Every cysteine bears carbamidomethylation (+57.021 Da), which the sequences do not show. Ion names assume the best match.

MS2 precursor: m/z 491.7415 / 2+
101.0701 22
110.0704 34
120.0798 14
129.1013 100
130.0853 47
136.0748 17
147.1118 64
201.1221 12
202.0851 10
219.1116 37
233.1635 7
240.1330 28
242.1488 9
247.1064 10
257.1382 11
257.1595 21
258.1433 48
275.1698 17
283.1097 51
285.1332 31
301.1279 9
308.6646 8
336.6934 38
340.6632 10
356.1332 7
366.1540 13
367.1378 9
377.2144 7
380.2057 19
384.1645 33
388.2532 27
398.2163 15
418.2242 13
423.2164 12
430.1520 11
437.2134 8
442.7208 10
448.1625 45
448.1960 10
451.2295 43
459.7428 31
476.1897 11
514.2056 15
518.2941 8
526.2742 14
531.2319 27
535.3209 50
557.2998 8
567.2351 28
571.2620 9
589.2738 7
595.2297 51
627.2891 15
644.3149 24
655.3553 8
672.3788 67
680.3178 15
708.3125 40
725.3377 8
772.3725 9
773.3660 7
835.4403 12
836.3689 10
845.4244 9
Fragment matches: 101.0701 immonium Q | 110.0704 immonium H | 120.0798 immonium F | 129.1013 y1-18 | 130.0853 y1-17 | 136.0748 immonium Y | 147.1118 y1 | 242.1488 internal LQ | 247.1064 b2-64 | 257.1382 internal HF-28 | 257.1595 y2-18 | 258.1433 y2-17 | 275.1698 y2 | 283.1097 a2 | 285.1332 internal HF | 301.1279 internal YH | 336.6934 y5(2+) | 384.1645 b3-64 | 388.2532 y3 | 398.2163 internal HFL | 418.2242 y6(2+) | 430.1520 b3-18 | 448.1625 b3 | 448.1960 internal YHF | 459.7428 prec-64(2+) | 518.2941 y4-17 | 526.2742 internal HFLQ | 531.2319 b4-64 | 535.3209 y4 | 567.2351 a4 | 595.2297 b4 | 644.3149 b5-64 | 655.3553 y5-17 | 672.3788 y5 | 680.3178 a5 | 708.3125 b5 | 772.3725 b6-64 | 835.4403 y6 | 836.3689 b6
Possible identities:
1. M[Oxidation]YHFLQK [secure]
Molecular formula: C46H67N11O11S | Precursor mass error: -5.9 ppm | Neutral mass: 981.468 Da | Stretches of unproven order: none

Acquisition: Origin (species): Flavobacterium johnsoniae UW101. The sample: strain: UW101; material: soluble fraction; extract: SDS-PAGE gel bands, trypsin digest. For digestion, trypsin was used. The instrument used was Orbitrap Fusion Lumos.